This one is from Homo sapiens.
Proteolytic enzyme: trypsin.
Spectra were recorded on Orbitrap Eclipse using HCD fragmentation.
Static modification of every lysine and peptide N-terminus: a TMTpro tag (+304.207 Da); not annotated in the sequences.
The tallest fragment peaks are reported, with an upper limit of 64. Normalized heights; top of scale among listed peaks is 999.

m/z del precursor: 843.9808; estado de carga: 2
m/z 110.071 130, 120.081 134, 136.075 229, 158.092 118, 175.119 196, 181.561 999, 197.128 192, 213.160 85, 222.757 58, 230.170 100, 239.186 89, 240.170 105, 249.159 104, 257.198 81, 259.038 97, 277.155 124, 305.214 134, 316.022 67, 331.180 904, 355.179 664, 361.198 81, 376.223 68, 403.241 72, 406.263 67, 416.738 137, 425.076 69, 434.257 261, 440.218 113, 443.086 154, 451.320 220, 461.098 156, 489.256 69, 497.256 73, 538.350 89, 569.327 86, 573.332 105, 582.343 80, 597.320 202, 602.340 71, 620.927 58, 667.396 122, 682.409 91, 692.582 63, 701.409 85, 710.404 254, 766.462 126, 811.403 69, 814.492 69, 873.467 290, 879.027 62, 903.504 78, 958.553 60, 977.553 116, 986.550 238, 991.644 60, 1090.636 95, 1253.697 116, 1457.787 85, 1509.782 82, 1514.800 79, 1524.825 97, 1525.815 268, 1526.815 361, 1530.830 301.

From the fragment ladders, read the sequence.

The precursor m/z of 843.9808 at charge 2+ translates to a neutral mass of 1685.947 Da.

The y ions, taken from the C-terminus, build up from water plus a proton (19.018):
y1 175.119: +156.101 = R
y2 361.198: +186.079 = W
y3 489.256: +128.058 = Q
y4 602.340: +113.084 = L/I
y5 701.409: +99.069 = V
y6 814.492: +113.083 = L/I
y7 977.553: +163.061 = Y
y8 1090.636: +113.083 = L/I
y9 1253.697: +163.061 = Y
What is left from the last y ion to MH+: 433.26 = E with the terminal +304.21

b series, reading in from the N-terminus, initial value a proton (1.007):
b1 434.257: +433.250 = E with the terminal +304.21
b2 597.320: +163.063 = Y
b3 710.404: +113.084 = L/I
b4 873.467: +163.063 = Y
b5 986.550: +113.083 = L/I

We match the spectrum to EYIYLVIQWR, calculated mass 1685.947 Da. Caveat: nothing in these steps tells L from I.

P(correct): 99%
Labelled peaks:
- 136.075: immonium Y
- 158.092: y1-17
- 175.119: y1
- 305.214: intact tag
- 361.198: y2
- 376.223: internal YLV
- 406.263: a1
- 434.257: b1
- 440.218: internal YIY
- 489.256: y3
- 569.327: a2
- 597.320: b2
- 602.340: y4
- 682.409: a3
- 701.409: y5
- 710.404: b3
- 814.492: y6
- 873.467: b4
- 958.553: a5
- 977.553: y7
- 986.550: b5
- 1090.636: y8
- 1253.697: y9